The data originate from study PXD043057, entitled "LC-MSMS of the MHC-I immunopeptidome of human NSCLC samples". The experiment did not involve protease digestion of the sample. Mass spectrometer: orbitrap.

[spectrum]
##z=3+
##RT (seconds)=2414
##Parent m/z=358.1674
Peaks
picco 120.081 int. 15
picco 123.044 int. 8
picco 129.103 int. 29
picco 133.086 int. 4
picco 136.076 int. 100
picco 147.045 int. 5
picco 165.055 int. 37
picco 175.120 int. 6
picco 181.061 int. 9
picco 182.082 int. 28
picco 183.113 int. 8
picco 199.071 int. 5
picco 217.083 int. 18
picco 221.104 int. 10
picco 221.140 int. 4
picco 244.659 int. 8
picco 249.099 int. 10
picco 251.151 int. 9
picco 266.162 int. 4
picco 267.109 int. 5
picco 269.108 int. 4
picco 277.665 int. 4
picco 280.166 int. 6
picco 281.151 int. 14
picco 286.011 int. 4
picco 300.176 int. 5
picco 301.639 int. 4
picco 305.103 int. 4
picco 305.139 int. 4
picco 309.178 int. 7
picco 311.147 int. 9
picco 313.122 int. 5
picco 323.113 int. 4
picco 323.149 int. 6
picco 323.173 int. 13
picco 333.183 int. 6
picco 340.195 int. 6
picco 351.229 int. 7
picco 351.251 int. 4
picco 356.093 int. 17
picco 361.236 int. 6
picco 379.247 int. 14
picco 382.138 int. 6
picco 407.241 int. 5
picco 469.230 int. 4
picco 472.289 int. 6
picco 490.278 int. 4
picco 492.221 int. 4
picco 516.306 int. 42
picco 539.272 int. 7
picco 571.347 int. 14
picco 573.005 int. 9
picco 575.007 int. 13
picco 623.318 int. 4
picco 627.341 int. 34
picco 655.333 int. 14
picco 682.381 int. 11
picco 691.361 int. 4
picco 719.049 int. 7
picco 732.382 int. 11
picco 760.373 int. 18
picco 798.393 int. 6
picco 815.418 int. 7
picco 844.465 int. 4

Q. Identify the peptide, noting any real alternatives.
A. DEHKLHMY
Certainty: very high, 99%

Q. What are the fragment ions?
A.
- 182.08: y1
- 313.12: y2
- 691.36: y5
- 382.14: b3
- 623.32: b5
- 760.37: b6
- 492.22: b4-H2O
- 217.08: a2
- 732.38: a6
- 379.25: int HKL
- 516.31: int HKLH
- 136.08: Y immonium